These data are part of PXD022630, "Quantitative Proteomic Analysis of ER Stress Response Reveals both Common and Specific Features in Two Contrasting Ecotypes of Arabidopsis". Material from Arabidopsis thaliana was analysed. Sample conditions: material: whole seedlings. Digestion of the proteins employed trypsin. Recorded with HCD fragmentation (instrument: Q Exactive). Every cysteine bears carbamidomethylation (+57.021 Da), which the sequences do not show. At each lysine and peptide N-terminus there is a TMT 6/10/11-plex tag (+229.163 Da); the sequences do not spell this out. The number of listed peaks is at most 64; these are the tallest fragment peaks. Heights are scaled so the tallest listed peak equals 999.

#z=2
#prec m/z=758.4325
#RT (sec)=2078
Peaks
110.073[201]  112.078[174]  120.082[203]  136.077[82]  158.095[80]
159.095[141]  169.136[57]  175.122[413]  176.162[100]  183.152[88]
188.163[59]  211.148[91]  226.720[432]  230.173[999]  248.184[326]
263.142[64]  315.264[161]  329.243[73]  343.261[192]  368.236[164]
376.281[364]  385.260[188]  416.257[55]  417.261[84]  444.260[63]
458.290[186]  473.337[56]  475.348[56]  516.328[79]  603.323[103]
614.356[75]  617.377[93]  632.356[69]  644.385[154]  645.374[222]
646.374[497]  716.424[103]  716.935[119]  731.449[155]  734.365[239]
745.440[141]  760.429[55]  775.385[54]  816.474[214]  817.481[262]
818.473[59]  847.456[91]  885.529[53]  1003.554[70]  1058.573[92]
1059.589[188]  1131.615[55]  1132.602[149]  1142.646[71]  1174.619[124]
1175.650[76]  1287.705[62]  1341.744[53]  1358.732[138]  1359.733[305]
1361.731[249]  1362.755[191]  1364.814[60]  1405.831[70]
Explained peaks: 175.122 y1 +R | 385.260 y3 +PI | 1058.573 y9 | 343.261 b1 +L | 458.290 b2 +D | 632.356 b4 +SS | 745.440 b5 +L | 816.474 b6 +A | 1131.615 b8 +WE | 1341.744 b10 +PI | 158.095 y1-NH3 | 368.236 y3-NH3 | 614.356 b4-H2O | 315.264 a1 | 159.095 imm(W) | 230.173 cleaved tag
Peptide call: LDSSLAWEPIR [very strong]
Chemical formula: C66[13C]4H111N16[15N]O20; Monoisotopic mass: 1514.8296 Da; From protein: Uncharacterized protein (At1g59710, A0A384L969); Protein's organism: Arabidopsis thaliana; Neutral mass: 1514.850 Da; Order not fixed by the main ion series: W7-E8, P9-I10